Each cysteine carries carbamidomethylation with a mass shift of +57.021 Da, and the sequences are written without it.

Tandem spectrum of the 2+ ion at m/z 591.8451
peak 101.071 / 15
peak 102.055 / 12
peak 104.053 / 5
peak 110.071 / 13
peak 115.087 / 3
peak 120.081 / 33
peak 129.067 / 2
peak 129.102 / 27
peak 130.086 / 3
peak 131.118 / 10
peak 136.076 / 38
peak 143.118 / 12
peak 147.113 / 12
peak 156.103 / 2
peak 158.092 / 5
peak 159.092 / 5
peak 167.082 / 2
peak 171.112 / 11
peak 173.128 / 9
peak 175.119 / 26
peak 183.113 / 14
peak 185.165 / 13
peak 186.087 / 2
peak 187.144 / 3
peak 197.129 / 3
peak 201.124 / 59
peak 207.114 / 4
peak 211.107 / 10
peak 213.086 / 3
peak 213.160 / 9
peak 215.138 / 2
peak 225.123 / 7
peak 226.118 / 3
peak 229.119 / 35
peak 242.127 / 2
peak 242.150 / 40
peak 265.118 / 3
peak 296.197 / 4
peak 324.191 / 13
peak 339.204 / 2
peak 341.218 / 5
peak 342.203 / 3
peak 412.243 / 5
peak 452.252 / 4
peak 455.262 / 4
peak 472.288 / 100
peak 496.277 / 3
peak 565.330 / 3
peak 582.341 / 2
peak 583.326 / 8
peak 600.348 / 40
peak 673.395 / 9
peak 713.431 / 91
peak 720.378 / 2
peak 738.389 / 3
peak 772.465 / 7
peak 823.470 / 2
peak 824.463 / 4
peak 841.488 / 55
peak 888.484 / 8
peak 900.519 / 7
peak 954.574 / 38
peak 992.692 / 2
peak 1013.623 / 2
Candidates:
1. EVLQLQPSLR (prob. 99%)
Mods: none
Calculated mass: 1181.6768 Da
Precursor error: -1.0 ppm
Intensity explained: 67%
Cleavages seen: 6 of 9
Protein match: Coatomer subunit beta (Q9NFU6)
Position in protein: 427-436
Residues the ladder does not order: E1-V2, P7-L9
Ion assignments: {"472.29": "y4", "713.43": "y6", "201.12": "a2", "841.49": "y7", "242.15": "internal LQ", "600.35": "y5", "954.57": "y8", "229.12": "b2", "175.12": "y1", "101.07": "imm(Q)", "185.17": "internal VL-CO", "324.19": "b3-H2O", "102.06": "a1", "211.11": "b2-H2O", "213.16": "internal VL", "158.09": "y1-NH3", "341.22": "internal VLQ", "412.24": "y7-H2O(2+)", "824.46": "y7-NH3", "455.26": "y4-NH3", "452.25": "b4-H2O", "226.12": "internal QP", "342.20": "b3", "565.33": "b5-H2O", "582.34": "y5-H2O", "339.20": "internal LQP"}

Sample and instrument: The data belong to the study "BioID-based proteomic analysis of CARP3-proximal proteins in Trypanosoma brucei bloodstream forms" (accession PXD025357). Species of origin: Trypanosoma brucei. The study asks which proteins lie close to the flagellar tip protein CARP3, which is needed for social motility and tsetse fly salivary gland colonization in Trypanosoma brucei. Experimental condition: material: cells; time: bloodstream form. The digest was prepared with trypsin. Instrument for these spectra: Q Exactive. The peak lists were processed by MaxQuant, which moves fragments of known charge to their 1+ m/z.